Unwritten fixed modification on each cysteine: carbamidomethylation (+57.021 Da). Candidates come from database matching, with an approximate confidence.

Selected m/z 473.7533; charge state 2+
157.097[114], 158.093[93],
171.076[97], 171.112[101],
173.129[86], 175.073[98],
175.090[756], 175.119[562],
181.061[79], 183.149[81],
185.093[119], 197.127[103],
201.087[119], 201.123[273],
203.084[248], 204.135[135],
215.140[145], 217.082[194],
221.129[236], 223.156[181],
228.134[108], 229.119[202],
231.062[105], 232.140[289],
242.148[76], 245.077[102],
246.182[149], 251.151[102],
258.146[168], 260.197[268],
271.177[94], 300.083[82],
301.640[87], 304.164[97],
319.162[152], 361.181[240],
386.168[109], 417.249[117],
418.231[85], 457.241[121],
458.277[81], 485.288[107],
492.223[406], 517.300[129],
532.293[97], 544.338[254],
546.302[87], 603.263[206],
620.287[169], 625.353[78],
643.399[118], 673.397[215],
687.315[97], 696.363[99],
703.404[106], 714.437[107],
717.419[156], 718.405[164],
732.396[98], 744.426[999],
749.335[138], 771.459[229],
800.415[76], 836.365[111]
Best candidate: AMAEQGVLK
How sure: 0.90
PTMs: none | Calculated monoisotopic mass: 945.4954 Da | Explained intensity: 27% | Bond coverage: 4 of 8 | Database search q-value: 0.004 | Source protein: Adenosylhomocysteinase (ahcY, O67240) | Protein's organism: Aquifex aeolicus | Order not shown by the fragments: A1-M2, Q5-V7, L8-K9
Ion assignments:
157.097[114] (?), 158.093[93] (?),
171.076[97] (?), 171.112[101] (?),
173.129[86] (?), 175.073[98] (?),
175.090[756] (a2), 175.119[562] (?),
181.061[79] (?), 183.149[81] (?),
185.093[119] (?), 197.127[103] (?),
201.087[119] (?), 201.123[273] (?),
203.084[248] (b2), 204.135[135] (?),
215.140[145] (?), 217.082[194] (?),
221.129[236] (?), 223.156[181] (?),
228.134[108] (?), 229.119[202] (?),
231.062[105] (?), 232.140[289] (?),
242.148[76] (?), 245.077[102] (?),
246.182[149] (?), 251.151[102] (?),
258.146[168] (?), 260.197[268] (y2),
271.177[94] (?), 300.083[82] (?),
301.640[87] (?), 304.164[97] (?),
319.162[152] (?), 361.181[240] (?),
386.168[109] (internal AEQG), 417.249[117] (?),
418.231[85] (?), 457.241[121] (?),
458.277[81] (?), 485.288[107] (?),
492.223[406] (?), 517.300[129] (?),
532.293[97] (?), 544.338[254] (y5),
546.302[87] (?), 603.263[206] (?),
620.287[169] (?), 625.353[78] (?),
643.399[118] (?), 673.397[215] (y6),
687.315[97] (b7), 696.363[99] (?),
703.404[106] (?), 714.437[107] (?),
717.419[156] (?), 718.405[164] (?),
732.396[98] (?), 744.426[999] (y7),
749.335[138] (?), 771.459[229] (?),
800.415[76] (?), 836.365[111] (?)

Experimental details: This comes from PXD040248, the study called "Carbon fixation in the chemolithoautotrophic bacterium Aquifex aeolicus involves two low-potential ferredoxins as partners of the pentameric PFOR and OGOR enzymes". organism=Aquifex aeolicus. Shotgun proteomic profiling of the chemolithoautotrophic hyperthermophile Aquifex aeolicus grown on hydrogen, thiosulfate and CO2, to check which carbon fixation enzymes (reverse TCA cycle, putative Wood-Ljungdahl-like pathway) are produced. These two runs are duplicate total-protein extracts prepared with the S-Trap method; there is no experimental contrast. Experimental condition: strain: VF5; material: cells; medium: SME mineral medium with thiosulfate under H2/CO2; time: late exponential phase; extract: total protein extract (5% SDS), S-Trap digestion. The digestion used trypsin. Tandem mass spectra were obtained on Q Exactive by means of HCD fragmentation.